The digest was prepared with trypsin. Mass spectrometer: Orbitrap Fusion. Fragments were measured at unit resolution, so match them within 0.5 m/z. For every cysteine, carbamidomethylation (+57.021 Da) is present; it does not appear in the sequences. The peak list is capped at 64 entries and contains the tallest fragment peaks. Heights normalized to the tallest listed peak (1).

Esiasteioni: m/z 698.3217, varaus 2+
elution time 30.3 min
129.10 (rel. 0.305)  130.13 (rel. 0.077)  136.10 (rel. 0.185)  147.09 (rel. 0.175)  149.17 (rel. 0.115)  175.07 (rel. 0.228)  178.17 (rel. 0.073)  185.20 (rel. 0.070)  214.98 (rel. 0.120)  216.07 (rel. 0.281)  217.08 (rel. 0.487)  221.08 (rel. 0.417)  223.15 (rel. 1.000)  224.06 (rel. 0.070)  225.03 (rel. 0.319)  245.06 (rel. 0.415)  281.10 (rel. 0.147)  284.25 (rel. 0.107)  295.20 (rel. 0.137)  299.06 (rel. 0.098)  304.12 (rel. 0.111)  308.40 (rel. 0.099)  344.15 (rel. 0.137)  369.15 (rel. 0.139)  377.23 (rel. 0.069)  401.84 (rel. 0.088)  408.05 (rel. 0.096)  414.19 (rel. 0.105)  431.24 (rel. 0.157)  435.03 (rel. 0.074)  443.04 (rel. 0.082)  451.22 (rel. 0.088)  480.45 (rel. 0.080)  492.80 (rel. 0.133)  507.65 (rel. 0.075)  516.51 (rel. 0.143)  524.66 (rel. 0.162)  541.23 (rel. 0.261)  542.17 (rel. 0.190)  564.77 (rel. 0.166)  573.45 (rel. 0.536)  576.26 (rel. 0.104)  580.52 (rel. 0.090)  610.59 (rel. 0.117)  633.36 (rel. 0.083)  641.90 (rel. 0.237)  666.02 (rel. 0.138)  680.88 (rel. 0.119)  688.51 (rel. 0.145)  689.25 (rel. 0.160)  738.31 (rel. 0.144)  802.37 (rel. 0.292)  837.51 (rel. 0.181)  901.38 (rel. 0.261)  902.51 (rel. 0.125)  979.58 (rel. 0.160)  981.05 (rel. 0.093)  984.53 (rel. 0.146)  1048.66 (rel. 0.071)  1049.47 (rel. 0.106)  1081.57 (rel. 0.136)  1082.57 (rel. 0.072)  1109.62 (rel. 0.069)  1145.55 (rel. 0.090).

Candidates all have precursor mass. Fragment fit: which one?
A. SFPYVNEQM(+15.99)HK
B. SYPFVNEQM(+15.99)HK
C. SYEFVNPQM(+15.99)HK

B, that is, SYPFVNEQM(+15.99)HK. The number of matched b and y ions is 9 for A, 13 for B and 7 for C.

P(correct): 0.99
Identified fragments: 129.10 is y1-18, 136.10 is Imm-Y, 147.09 is y1, 223.15 is a2, 284.25 is y2, 401.84 is y6^2+, 414.19 is y3-17, 431.24 is y3, 451.22 is y7^2+, 541.23 is y4-18, 573.45 is y9^2+, 576.26 is b5-18, 688.51 is y5, 689.25 is precursor-18^2+, 802.37 is y6, 837.51 is b7, 901.38 is y7, 902.51 is y7 isotope, 1048.66 is y8, 1145.55 is y9